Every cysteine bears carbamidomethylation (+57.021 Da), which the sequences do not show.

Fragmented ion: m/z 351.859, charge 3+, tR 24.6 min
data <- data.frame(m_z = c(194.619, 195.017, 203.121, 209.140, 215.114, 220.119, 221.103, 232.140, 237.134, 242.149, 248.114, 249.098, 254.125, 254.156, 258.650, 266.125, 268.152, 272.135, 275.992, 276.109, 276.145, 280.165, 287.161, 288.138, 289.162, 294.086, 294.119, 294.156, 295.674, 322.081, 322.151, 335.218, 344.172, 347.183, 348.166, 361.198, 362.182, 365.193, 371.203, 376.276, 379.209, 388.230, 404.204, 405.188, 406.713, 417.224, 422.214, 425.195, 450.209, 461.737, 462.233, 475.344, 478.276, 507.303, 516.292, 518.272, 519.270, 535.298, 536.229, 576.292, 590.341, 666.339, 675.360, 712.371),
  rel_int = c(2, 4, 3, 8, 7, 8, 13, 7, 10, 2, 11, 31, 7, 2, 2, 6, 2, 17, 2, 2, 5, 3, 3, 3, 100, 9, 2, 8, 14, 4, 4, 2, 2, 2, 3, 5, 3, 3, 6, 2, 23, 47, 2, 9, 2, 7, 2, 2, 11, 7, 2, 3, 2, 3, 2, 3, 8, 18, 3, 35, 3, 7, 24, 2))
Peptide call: LQHVGMVGGR
Probability: 99%
Lower-ranked matches: nothing close
Formula: C44H76N16O12S | Bond coverage: 7 of 9 | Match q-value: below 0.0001 | Protein's organism: Chaetomium thermophilum | Observed mass: 1052.555 Da | Order not shown by the fragments: L1-Q2, G9-R10
What each peak is: 194.62 y4++, 209.14 int HV-CO, 215.11 y2-NH3, 232.14 y2, 237.13 int HV, 242.15 b2, 266.13 int QH, 268.15 b5++, 272.14 y3-NH3, 288.14 int VGM, 289.16 y3, 294.16 int HVG, 361.20 b3-H2O, 362.18 b3-NH3, 365.19 int QHV, 371.20 y4-NH3, 379.21 b3, 388.23 y4, 406.71 y8++, 422.21 int QHVG, 425.20 int HVGM, 462.23 y9-NH3++, 478.28 b4, 507.30 a5, 518.27 b5-NH3, 519.27 y5, 535.30 b5, 576.29 y6, 666.34 b6, 675.36 y7

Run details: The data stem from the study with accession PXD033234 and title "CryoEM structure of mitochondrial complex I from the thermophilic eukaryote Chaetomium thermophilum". Source species: Thermochaetoides thermophila. Conditions of this sample: material: purified mitochondrial complex I. The digesting enzyme was trypsin. For these measurements the instrument was Orbitrap Fusion Lumos and fragmentation was done by HCD.